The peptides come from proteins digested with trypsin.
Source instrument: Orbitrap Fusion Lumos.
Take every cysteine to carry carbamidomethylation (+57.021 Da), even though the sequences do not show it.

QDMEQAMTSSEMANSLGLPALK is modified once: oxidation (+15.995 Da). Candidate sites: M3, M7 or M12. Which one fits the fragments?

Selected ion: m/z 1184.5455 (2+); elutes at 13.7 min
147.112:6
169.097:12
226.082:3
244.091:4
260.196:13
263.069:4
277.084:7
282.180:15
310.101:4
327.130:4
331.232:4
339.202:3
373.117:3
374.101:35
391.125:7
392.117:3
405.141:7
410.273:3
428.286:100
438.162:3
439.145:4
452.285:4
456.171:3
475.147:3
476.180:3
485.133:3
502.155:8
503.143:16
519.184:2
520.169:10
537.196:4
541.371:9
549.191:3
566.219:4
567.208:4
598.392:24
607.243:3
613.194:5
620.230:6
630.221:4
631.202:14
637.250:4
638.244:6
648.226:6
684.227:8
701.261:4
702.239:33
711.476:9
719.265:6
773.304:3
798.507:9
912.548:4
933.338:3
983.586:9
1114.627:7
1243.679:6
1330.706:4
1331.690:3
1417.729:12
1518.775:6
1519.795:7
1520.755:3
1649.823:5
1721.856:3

Compatible with b3 at 391.125, b4 at 520.169 and b6 at 719.265: M3. Not compatible: M7. Ion(s) b4 at 520.169, y11 at 1114.627 and y14 at 1417.729: match for M3, no match for M12. It is on M3, making the peptide QDM(+15.99)EQAMTSSEMANSLGLPALK.

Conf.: confident
Peak identities: {"147.112": "y1", "260.196": "y2", "331.232": "y3", "428.286": "y4", "541.371": "y5", "598.392": "y6", "711.476": "y7", "798.507": "y8", "912.548": "y9", "983.586": "y10", "1114.627": "y11", "1243.679": "y12", "1330.706": "y13", "1417.729": "y14", "1518.775": "y15", "1649.823": "y16", "244.091": "b2", "391.125": "b3", "520.169": "b4", "648.226": "b5", "719.265": "b6", "410.273": "y4-H2O", "226.082": "b2-H2O", "327.130": "b3-CH4SO", "373.117": "b3-H2O", "374.101": "b3-NH3", "456.171": "b4-CH4SO", "502.155": "b4-H2O", "503.143": "b4-NH3", "630.221": "b5-H2O", "631.202": "b5-NH3", "701.261": "b6-H2O", "702.239": "b6-NH3", "933.338": "b8-H2O", "620.230": "a5", "169.097": "internal-PA", "263.069": "internal-DM(+15.99)", "277.084": "internal-M(+15.99)E", "282.180": "internal-LPA", "339.202": "internal-GLPA", "405.141": "internal-M(+15.99)EQ", "476.180": "internal-M(+15.99)EQA"}